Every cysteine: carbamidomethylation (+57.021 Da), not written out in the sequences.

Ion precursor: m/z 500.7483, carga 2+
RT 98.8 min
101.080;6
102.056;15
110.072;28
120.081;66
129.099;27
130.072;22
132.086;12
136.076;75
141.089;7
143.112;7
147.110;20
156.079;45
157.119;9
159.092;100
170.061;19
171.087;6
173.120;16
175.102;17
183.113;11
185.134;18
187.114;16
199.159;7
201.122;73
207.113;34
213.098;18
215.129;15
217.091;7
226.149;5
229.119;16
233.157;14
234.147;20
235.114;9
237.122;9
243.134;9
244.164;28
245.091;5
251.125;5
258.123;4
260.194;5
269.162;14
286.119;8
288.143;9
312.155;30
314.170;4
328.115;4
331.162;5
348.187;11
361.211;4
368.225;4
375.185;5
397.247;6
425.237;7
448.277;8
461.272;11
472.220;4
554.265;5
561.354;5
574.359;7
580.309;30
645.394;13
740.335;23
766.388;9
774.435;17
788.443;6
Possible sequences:
1. AYWPDVIH (75%)
2. something unlisted (25%)
Neutral mass: 999.482 Da
Peak labels:
ion	m/z
imm(H)	110.072
imm(Y)	136.076
y(1)	156.079
imm(W)	159.092
a(2)	207.113
y(2)	269.162
PDV internal	312.155
y(3)	368.225
PDVI internal	425.237
y(5)	580.309
y(6)	766.388

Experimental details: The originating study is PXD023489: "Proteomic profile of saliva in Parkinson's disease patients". Organism: Homo sapiens. Sample conditions: material: saliva. Proteins were digested with trypsin. Spectra from Q Exactive.